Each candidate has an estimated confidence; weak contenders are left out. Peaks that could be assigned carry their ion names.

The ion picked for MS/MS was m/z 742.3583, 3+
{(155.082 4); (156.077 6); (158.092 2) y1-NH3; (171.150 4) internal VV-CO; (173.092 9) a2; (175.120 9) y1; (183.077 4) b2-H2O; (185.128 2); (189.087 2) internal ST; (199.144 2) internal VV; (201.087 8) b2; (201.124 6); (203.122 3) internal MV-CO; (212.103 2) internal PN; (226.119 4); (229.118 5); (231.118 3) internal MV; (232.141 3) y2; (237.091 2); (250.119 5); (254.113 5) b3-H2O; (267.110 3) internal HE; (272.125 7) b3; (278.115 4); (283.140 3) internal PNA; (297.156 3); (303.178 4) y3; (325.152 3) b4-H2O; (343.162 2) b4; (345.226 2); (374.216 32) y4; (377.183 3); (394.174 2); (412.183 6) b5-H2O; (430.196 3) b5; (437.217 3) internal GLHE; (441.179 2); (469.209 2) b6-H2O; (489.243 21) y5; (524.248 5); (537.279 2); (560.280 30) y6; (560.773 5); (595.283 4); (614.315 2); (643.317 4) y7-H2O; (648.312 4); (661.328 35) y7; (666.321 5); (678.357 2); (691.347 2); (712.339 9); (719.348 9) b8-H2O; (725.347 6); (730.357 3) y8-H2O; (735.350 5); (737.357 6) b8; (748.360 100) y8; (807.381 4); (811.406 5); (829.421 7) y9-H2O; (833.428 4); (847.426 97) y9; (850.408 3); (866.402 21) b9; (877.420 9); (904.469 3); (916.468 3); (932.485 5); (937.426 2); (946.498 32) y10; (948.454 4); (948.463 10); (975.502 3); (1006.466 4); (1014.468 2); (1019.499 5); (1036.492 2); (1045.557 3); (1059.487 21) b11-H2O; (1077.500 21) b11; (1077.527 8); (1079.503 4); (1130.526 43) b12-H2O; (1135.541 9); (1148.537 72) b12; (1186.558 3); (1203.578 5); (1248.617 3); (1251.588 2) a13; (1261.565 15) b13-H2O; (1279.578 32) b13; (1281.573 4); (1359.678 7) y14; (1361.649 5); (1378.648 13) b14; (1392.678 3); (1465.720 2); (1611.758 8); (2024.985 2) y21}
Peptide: EAAASGLHEPNAMVVSTADAAGR
Reliability: high
Chemical formula: C91H149N29O34S
Mass error: -0.5 ppm
Bond coverage: 18 of 22
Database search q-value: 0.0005
Organism: Streptomyces rimosus

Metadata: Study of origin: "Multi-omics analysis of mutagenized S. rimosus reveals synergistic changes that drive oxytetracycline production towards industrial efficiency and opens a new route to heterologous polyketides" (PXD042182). This sample is of Streptomyces rimosus subsp. rimosus origin. Sample details: material: cells. Digestion: trypsin. The experiment used Q Exactive HF as its mass spectrometer. Fragments with a clear isotope pattern were recalculated as singly charged ions.